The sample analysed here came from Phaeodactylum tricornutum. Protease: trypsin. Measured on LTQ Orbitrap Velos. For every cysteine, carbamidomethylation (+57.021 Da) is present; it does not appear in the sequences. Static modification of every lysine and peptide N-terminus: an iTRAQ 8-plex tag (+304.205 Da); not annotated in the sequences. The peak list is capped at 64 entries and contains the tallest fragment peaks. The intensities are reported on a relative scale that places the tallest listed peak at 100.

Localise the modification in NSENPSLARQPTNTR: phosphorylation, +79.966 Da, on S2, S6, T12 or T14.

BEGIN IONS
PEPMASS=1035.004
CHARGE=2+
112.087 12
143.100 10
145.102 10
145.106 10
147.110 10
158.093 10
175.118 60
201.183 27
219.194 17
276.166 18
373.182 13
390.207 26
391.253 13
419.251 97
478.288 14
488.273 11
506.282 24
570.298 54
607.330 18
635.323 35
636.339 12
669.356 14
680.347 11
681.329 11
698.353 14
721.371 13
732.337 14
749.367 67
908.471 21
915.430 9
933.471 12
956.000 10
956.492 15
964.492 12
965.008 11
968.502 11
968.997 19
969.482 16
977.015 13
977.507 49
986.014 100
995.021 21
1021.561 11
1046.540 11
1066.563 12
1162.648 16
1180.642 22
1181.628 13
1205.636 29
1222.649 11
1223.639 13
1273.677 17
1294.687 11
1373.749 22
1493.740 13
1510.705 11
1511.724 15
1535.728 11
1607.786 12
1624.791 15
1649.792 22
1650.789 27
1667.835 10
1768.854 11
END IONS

The assignment to T12 agrees with y2 at 276.166 and y3 at 390.207, while the assignment to T14 does not. b6 at 933.471, b7 at 1046.540 and b9 at 1273.677: consistent with T12, not with S6. Compatible with b2 at 506.282, b3 at 635.323 and b4 at 749.367: T12. Not compatible: S2. T12 is the modified position, so the peptide reads NSENPSLARQPT(+79.97)NTR.

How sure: very high
Ion assignments:
112.09,imm. R-NH3
158.09,y1-NH3
175.12,y1
276.17,y2
373.18,y3-NH3
390.21,y3
391.25,a1
419.25,b1
478.29,a2
488.27,b2-H2O
506.28,b2
570.30,y5-H3PO4
607.33,a3
635.32,b3
698.35,y6-H3PO4
721.37,a4
732.34,b4-NH3
749.37,b4
915.43,b6-H2O
933.47,b6
986.01,prec-H3PO4(2+)
1046.54,b7
1222.65,y11-H3PO4
1273.68,b9